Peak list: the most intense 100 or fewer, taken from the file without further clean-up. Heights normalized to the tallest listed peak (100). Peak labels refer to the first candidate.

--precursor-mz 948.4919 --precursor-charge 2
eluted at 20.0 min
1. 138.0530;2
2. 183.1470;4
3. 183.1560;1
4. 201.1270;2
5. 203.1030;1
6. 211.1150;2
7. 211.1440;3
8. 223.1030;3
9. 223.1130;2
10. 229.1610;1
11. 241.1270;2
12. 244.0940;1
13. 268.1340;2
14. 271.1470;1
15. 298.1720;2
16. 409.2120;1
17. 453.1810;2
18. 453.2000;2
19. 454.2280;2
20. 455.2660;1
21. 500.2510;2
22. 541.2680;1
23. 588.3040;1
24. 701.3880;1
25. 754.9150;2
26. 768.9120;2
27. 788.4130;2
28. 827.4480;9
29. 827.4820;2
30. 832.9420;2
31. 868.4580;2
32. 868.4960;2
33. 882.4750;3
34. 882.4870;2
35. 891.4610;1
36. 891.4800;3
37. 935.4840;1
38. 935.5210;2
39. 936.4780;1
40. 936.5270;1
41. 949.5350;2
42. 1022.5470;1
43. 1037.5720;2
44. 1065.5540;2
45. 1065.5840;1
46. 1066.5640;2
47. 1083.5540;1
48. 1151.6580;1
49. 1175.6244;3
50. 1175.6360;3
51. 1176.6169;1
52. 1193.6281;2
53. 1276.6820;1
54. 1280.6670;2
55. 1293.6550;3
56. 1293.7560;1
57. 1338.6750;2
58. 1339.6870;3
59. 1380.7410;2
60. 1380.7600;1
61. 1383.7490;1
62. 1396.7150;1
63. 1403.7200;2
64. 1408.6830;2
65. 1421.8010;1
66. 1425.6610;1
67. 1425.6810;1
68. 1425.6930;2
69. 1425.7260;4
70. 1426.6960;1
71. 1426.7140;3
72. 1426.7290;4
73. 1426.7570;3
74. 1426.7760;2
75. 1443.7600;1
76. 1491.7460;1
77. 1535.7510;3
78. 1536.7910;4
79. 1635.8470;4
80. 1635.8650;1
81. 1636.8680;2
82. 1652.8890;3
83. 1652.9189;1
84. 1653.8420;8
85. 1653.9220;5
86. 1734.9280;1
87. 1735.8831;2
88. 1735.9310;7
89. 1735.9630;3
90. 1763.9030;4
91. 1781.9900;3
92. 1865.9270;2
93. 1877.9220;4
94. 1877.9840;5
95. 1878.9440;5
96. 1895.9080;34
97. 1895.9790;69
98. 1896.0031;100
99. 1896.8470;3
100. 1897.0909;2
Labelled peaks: {"244.0940": "b3+", "454.2280": "b5+", "500.2510": "y4-NH3+", "541.2680": "b6+", "588.3040": "y5+", "701.3880": "y6+", "788.4130": "y7+", "882.4750": "y15-H2O++", "891.4610": "y15++", "935.4840": "y8+", "936.4780": "y8+ M+1", "1175.6244": "y10-NH3+", "1176.6169": "y10-NH3+ M+1", "1338.6750": "y11-NH3+", "1339.6870": "y11-NH3+ M+1", "1425.7260": "y12-NH3+", "1426.7140": "y12-NH3+ M+1", "1426.7290": "y12-NH3+ M+1", "1535.7510": "b14+", "1635.8470": "y14-NH3+", "1636.8680": "y14-NH3+ M+1", "1652.8890": "y14+", "1763.9030": "y15-H2O+"}
Hits:
1. GGEPLSYTRFSLARQVD, very likely
Mods: none; Precursor error: +8.2 ppm; Cleavages seen: 9 of 16; Protein: Transferrin receptor protein 1 (TFRC, P02786); Position in protein: 14-30; Taxon: Homo sapiens; Order not shown by the fragments: P4-L5, Y7-R9, A13-R14, Q15-D17

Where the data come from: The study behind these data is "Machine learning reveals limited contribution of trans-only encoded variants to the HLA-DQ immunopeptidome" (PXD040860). The sample is from Homo sapiens. Recorded for this sample: run type: fraction series; strain: IHW09013; material: HLA-homozygous B lymphoblastoid cells; medium: RPMI with 15% fetal bovine serum and sodium pyruvate; extract: HLA-DQ-bound peptides (SPVL3 antibody affinity eluate); fraction: RP-HPLC fraction 21. The analysis was done without digesting the sample with a protease. The measurements were made on TripleTOF 5600.